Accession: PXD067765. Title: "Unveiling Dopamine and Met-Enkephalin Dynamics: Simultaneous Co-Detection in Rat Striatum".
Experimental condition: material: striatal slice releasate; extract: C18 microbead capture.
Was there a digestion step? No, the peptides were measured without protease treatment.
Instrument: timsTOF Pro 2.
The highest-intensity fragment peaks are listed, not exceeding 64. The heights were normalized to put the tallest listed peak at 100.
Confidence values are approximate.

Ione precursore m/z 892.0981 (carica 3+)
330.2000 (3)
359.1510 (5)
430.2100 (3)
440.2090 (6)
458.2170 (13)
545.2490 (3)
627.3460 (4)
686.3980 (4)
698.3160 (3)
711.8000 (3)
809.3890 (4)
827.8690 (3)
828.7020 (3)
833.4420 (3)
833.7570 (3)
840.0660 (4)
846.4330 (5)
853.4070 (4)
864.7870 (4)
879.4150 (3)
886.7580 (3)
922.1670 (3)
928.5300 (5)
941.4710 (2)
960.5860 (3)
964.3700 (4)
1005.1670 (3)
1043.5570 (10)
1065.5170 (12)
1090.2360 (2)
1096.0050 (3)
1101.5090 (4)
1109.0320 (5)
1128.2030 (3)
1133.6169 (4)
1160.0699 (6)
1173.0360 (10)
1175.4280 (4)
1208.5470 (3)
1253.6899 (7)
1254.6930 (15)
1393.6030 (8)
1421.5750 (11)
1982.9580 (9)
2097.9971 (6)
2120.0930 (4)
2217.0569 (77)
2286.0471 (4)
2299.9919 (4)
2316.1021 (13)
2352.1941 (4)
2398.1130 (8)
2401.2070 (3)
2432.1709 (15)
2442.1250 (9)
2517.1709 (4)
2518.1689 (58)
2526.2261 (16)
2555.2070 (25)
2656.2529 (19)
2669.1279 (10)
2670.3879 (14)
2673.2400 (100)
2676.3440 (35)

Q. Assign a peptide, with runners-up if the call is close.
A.
1. GVSDVSFDSDHQFPLDELKIDPLT (0.99)

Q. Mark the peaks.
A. 2217.06 [y19+]; 2518.17 [y22+]; 2555.21 [b23+]; 2316.10 [y20+]; 458.22 [b5+]; 1065.52 [y18++]; 1421.58 [b13+]; 1043.56 [y9+]; 1173.04 [b21++]; 1982.96 [y17+]; 2442.13 [b22+]; 1393.60 [a13+]; 1253.69 [y11+]; 440.21 [b5-H2O+]; 928.53 [y8+]; 1109.03 [y19++]; 359.15 [b4+]; 686.40 [y6+]; 840.07 [y22+++]; 627.35 [y11++]; 545.25 [b6+]; 833.44 [y14++]; 330.20 [y3+]